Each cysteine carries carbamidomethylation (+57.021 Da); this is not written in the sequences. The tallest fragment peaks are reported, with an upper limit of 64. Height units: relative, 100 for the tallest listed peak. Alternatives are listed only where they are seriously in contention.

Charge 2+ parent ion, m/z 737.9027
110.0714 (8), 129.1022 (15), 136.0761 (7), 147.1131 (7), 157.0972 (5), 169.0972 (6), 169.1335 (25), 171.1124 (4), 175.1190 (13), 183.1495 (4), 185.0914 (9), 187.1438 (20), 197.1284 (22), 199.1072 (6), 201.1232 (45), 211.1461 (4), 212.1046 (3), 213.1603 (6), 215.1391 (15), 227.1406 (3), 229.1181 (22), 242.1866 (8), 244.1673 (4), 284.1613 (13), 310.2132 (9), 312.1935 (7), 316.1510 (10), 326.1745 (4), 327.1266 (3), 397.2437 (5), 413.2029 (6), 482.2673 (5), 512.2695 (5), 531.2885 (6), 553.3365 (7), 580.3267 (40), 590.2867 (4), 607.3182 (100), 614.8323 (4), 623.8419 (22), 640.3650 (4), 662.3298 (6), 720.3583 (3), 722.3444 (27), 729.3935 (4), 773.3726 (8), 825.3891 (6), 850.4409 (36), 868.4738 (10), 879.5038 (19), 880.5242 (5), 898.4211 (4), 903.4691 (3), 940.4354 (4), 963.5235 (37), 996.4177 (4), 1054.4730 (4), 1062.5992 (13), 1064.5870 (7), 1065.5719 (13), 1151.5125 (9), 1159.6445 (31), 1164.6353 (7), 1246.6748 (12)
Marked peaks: y5 607.3182, a2 201.1232, y10²⁺ 580.3267, y8 963.5235, y7 850.4409, y10 1159.6445, y6 722.3444, internal-PV-CO 169.1335, b2 229.1181, y11²⁺ 623.8419, internal-PV 197.1284, internal-SPV 284.1613, y9 1062.5992, y1 175.1190, y11 1246.6748, b8 868.4738, b3 316.1510, internal-PVL 310.2132, internal-SP 185.0914, internal-LK 242.1866, internal-PVLKD 553.3365, b4 413.2029, internal-PT 199.1072, internal-VL 213.1603, b5 512.2695, internal-SP-CO 157.0972, y8²⁺ 482.2673, internal-ISPV 397.2437, internal-PT-CO 171.1124, y11-H2O²⁺ 614.8323, y5-NH3 590.2867
Assignment: DISPVLKDPTSFR [99%]
Calculated mass: 1473.7827 Da | Share of listed intensity explained: 71% | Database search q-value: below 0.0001 | Protein match: Adenine phosphoribosyltransferase (APRT, Q56JW4) | Position in protein: 28-40 | Species: Bos taurus | Observed mass: 1473.791 Da

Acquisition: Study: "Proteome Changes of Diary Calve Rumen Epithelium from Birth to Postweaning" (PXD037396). Species: Bos taurus. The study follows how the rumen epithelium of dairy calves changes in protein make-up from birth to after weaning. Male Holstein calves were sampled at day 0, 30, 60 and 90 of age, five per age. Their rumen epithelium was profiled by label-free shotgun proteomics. Conditions of this sample: strain: Holstein; material: rumen epithelium. Proteolysis: trypsin. Spectra were recorded on Q Exactive HF using HCD fragmentation.